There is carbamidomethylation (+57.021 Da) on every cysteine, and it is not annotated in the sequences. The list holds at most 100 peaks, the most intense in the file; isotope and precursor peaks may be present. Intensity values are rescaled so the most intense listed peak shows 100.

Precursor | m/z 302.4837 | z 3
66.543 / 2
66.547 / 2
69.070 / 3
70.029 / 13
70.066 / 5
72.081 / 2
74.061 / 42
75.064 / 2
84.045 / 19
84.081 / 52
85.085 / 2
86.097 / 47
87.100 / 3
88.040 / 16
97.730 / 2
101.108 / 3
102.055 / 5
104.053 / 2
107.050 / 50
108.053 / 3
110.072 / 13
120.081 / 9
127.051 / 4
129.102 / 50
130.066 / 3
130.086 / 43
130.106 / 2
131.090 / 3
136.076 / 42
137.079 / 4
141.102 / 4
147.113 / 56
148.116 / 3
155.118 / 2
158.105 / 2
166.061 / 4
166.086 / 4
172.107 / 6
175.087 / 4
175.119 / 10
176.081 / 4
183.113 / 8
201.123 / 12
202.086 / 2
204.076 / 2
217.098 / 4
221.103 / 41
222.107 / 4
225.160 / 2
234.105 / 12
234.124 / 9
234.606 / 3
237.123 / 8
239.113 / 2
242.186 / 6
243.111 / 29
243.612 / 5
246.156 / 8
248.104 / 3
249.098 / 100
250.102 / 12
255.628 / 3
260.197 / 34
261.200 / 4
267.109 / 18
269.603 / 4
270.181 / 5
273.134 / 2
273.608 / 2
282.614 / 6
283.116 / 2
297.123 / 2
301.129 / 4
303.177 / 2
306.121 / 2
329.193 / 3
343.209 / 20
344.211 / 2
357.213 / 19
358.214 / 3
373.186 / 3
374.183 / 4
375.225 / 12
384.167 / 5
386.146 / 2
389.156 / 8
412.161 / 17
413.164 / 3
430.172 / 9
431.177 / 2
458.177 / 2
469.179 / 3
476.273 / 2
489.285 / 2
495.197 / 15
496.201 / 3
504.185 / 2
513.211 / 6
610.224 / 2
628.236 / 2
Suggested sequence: EHYTDLK
Est. probability: 99%
Competing matches: none found
Mods: none | Chemical formula: C40H60N10O14 | Share of listed intensity explained: 63% | Measured neutral mass: 904.429 Da | Residues the ladder does not order: E1-H2
Interpreted peaks:
ion	m/z
y1	147.113
y1^2	74.061
y2	260.197
y3	375.225
y4	476.273
b2	267.109
b3	430.172
y1-18	129.102
y1-17	130.086
y2-18	242.186
y3-18	357.213
b2-18	249.098
b3-18	412.161
b4-18	513.211
b5-18	628.236
a1	102.055
a2	239.113
HY-28 internal	273.134
HY internal	301.129
imm E-18	84.045
imm K-17	84.081
imm L/I	86.097
imm D	88.040
imm K	101.108
imm H	110.072
imm Y	136.076
imm K-17 iso1	85.085
imm L/I iso1	87.100
y1-18 iso1	130.106
y1-17 iso1	131.090
imm Y iso1	137.079
y1 iso1	148.116
b2-18 iso1	250.102
y2 iso1	261.200
y3-18 iso1	358.214
b3-18 iso1	413.164
b3 iso1	431.177

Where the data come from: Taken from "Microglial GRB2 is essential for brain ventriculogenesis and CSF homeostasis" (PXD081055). The sample derives from Mus musculus. The digest was prepared with trypsin. The spectra come from Q Exactive Plus, and fragmentation was by HCD.